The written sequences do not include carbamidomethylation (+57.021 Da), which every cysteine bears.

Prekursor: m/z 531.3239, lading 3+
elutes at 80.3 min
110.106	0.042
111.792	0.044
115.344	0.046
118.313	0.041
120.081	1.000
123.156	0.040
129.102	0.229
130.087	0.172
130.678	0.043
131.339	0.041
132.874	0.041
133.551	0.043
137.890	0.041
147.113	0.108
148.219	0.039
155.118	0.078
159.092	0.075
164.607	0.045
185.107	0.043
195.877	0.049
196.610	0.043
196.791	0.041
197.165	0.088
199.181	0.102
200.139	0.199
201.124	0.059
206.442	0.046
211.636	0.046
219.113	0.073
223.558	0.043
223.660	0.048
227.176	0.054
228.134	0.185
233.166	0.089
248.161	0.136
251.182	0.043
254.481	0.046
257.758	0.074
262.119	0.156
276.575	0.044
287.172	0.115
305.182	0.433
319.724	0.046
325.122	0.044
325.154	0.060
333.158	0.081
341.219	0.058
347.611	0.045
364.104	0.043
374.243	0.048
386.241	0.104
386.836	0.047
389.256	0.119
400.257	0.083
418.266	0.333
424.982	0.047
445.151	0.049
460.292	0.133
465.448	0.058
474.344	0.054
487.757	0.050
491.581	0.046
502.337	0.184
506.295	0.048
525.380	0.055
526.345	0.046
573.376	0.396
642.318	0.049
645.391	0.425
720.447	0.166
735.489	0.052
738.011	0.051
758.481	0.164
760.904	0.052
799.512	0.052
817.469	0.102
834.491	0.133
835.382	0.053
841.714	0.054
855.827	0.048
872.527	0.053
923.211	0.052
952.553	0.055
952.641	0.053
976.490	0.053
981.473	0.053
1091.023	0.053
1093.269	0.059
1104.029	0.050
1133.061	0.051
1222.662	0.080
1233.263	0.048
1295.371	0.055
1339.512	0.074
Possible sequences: {"KFLIAFNINLLGTK": "confident, 99%"}
Mods: none
Calculated monoisotopic mass: 1590.9497 Da
Intensity explained: 61%
Protein: Formimidoyltransferase-cyclodeaminase (FTCD, O95954)
Location: 180-193
Taxon: Homo sapiens
Measured neutral mass: 1590.950 Da
Peak annotations: imm F 120.08; y1-H2O 129.10; y1-NH3 130.09; y1 147.11; LI-CO internal 199.18; NI-CO internal 200.14; y4-NH3^2+ 201.12; AF internal 219.11; LI internal 227.18; NI internal 228.13; y2 248.16; FN internal 262.12; y3-H2O 287.17; y3 305.18; AFN internal 333.16; INL internal 341.22; FLI internal 374.24; b3 389.26; y4-H2O 400.26; y4 418.27; a4 474.34; b4 502.34; b5 573.38; y6 645.39; b6 720.45; y7 758.48; b7-NH3 817.47; b7 834.49; y8 872.53

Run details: Sample origin: Homo sapiens. The sample: clinical group: histologically normal; time: adult; material: liver; extract: SDS-PAGE gel protein fractionation; method: gel fractionation, LTQ Orbitrap Elite; fraction: 10. Enzymatic digestion was performed using trypsin. Fragmentation was carried out by HCD.